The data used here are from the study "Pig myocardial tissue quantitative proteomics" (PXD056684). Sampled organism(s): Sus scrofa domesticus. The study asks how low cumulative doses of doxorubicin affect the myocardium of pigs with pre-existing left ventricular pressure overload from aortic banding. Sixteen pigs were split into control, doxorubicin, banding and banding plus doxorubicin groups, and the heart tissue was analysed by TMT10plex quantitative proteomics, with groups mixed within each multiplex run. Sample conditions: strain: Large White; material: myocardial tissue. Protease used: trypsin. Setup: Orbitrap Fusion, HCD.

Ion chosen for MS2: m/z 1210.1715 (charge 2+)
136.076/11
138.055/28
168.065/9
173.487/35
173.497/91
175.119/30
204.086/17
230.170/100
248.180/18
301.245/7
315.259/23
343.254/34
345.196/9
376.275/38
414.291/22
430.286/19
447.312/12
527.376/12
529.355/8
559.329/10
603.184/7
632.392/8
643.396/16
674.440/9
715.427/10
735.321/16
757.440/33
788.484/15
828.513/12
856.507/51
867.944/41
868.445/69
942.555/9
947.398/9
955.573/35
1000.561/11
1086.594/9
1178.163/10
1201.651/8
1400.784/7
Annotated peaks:
ion	m/z
cleaved tag	230.170
a1	315.259
b1	343.254
y1	376.275
b2	430.286
b3	529.355
y3	632.392
b4	643.396
y4-CH4SO	715.427
b5	757.440
a6	828.513
b6	856.507
y6-CH4SO	942.555
b7	955.573
precursor-NH3++	1201.651
Likeliest peptide: [TMT6plex]-ISVNNVVPVFDNLM[Oxidation]QQK[TMT6plex] (almost certain)
Chemical formula: C102[13C]8H181N25[15N]2O31S; Monoisotopic mass: 2418.3347 Da; Precursor mass error: -2.6 ppm; Explained intensity: 44%; Backbone bonds with an ion: 9 of 16; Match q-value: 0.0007; Precursor neutral mass: 2418.328 Da; Residues the ladder does not order: P8-M14